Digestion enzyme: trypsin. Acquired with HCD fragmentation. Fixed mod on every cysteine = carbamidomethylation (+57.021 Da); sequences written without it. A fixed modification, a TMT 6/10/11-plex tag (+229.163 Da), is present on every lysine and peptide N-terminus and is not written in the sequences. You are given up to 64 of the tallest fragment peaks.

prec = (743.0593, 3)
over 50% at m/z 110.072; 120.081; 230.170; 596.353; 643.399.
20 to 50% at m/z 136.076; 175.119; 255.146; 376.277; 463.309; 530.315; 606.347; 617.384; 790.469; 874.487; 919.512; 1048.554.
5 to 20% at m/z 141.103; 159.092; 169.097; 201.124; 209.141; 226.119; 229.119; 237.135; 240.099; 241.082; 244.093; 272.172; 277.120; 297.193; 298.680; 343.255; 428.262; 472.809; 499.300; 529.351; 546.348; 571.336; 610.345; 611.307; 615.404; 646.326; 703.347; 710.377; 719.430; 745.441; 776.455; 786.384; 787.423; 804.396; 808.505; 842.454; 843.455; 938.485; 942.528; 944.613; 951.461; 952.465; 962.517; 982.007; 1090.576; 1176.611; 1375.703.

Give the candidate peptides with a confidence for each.
* VSNLFEEQLEQAM[Oxidation]SK, 99%

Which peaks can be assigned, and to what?
376.277: y1+
463.309: y2+
610.345: y3+
938.485: y6+
530.315: b3+
643.399: b4+
790.469: b5+
919.512: b6+
1048.554: b7+
1176.611: b8+
546.348: y3-CH4SO+
617.384: y4-CH4SO+
745.441: y5-CH4SO+
874.487: y6-CH4SO+
646.326: y9-NH3++
615.404: a4+
120.081: immonium F
230.170: intact tag

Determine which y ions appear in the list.
y1, y2, y3 and y6.

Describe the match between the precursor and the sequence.
We calculate m/z 743.0609, so the error is -2.1 ppm.